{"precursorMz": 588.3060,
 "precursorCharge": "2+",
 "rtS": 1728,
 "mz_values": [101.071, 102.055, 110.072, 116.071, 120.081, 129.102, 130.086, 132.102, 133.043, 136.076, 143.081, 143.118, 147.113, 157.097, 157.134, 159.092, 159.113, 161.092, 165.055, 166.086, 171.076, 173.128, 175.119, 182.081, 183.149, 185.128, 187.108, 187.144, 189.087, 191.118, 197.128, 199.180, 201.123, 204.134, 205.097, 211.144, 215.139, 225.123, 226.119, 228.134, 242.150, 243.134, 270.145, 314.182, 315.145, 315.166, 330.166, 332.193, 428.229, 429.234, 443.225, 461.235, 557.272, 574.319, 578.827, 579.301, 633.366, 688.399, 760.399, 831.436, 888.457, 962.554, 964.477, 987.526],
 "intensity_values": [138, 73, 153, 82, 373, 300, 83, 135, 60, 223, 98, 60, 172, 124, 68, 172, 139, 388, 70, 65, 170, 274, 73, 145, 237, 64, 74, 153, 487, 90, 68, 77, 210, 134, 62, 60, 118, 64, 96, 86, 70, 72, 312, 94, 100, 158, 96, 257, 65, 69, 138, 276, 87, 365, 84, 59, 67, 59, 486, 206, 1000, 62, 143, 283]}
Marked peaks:
y1+ +K 147.113
y2+ +G 204.134
y3+ +Q 332.193
y4+ +E 461.235
y5+ +L 574.319
y6+ +W 760.399
y7+ +A 831.436
y8+ +G 888.457
y9+ +V 987.526
b2+ +TS 189.087
y1-H2O+ 129.102
y1-NH3+ 130.086
y2-NH3+ 187.108
y3-H2O+ 314.182
y3-NH3+ 315.166
y4-H2O+ 443.225
b2-H2O+ 171.076
b3-H2O+ 270.145
a2+ 161.092
precursor-H2O++ 579.301
int(VG) 157.097
int(LE-CO) 215.139
int(LE-H2O) 225.123
int(VGA) 228.134
int(LE) 243.134
int(GAW) 315.145
int(GAWL) 428.229
int(WLEQ) 557.272
Q immonium 101.071
E immonium 102.055
W immonium 159.092
Proposed peptide: TSVGAWLEQGK
Confidence: very strong
Runners-up: -
Modifications: none | Formula: C52H82N14O17 | Theoretical neutral mass: 1174.5982 Da | Mass error: -0.7 ppm | Intensity explained: 63% | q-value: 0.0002 | Observed mass: 1174.597 Da | Peptide ends: one end was not made by the enzyme

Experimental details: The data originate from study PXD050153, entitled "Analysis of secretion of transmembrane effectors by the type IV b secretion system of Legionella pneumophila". The sample analysed here came from Legionella pneumophila. The peptides come from proteins digested with trypsin. Instrument: Q Exactive, HCD.